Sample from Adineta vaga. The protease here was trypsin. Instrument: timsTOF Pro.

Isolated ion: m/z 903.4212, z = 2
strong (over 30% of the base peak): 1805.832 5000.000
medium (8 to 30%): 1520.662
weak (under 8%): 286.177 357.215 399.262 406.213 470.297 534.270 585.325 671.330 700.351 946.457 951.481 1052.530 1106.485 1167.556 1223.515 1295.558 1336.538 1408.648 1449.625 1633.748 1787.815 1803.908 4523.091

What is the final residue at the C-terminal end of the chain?
K, lysine.

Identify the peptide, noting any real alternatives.
TAIAIDDC[+57.0215]QFHQC[+57.0215]VK 99%

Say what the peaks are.
1805.832  parent
1520.662  y12
1633.748  y13
1336.538  y10
1449.625  y11
357.215  b4
671.330  y5
286.177  b3
534.270  y4
1106.485  y8
470.297  b5
406.213  y3
700.351  b7
585.325  b6
946.457  y7